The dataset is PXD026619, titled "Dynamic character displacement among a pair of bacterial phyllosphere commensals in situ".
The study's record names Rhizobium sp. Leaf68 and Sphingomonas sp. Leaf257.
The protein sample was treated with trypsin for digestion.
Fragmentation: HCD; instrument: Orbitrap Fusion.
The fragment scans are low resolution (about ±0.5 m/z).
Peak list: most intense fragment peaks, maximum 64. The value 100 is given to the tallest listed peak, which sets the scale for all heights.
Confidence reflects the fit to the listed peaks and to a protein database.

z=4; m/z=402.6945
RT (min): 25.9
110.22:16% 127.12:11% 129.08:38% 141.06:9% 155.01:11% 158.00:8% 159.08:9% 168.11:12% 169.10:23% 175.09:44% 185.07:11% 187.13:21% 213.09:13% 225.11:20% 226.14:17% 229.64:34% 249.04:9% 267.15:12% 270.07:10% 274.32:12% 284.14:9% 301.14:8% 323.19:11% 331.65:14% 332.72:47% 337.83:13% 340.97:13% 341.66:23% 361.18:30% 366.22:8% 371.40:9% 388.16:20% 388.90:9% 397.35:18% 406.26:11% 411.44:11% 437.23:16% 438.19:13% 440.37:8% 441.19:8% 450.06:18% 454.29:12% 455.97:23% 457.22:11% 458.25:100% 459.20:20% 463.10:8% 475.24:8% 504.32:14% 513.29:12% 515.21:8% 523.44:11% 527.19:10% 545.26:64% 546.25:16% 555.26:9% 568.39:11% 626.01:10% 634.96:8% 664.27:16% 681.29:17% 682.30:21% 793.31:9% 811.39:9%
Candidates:
* QGGPDKDVEHSPWR - 99%
Formula: C69H102N22O23
Precursor mass error: +0.0 ppm
Explained intensity: 43%
Cleavages seen: 9 of 13
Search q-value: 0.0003
Order not shown by the fragments: Q1-G2, G3-P4, D5-K6, D7-V8
What each peak is: immonium W = 159.08, y1 = 175.09, b3-H2O = 225.11, y3^2 = 229.64, y2 = 361.18, y3-H2O = 440.37, y3-NH3 = 441.19, y7^2 or y11^3 = 455.97, y3 = 458.25, y3 isotope = 459.20, y12^3 = 475.24, y8^2 = 513.29, y4 = 545.26, y4 isotope = 546.25, a6 = 555.26, y10^2 = 634.96, y5-H2O = 664.27, y5 = 682.30, y6-H2O = 793.31, y6 = 811.39